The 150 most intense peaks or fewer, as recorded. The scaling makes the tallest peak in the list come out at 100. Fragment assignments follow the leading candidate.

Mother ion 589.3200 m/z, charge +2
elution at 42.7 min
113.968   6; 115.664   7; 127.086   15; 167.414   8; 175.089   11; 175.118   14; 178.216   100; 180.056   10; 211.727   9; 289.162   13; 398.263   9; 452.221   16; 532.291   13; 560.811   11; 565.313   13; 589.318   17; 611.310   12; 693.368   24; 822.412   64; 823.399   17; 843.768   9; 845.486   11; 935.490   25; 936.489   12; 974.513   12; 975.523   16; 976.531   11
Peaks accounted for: 175.118 = y1 +R, 289.162 = y2 +N, 452.221 = y3 +Y, 565.313 = y4 +L, 693.368 = y5 +Q, 822.412 = y6 +E, 935.490 = y7 +L, 589.318 = p++, 936.489 = y7 iso1
Peptide matches:
1) K[GG]LEQLYNR, 99%
Calculated mass: 1176.6251 Da; Share of listed intensity explained: 41%; Bond coverage: 7 of 7; Protein match: DCN1-like protein 1 (DCUN1D1, Q96GG9); Position in protein: 64-71; Observed mass: 1176.625 Da; Residues the ladder does not order: none

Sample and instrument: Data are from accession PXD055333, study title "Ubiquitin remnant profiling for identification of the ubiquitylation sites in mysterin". The sample originates from Homo sapiens. Digestion enzyme: trypsin. The mass spectrometer used was Orbitrap Fusion Lumos, with HCD as the fragmentation method.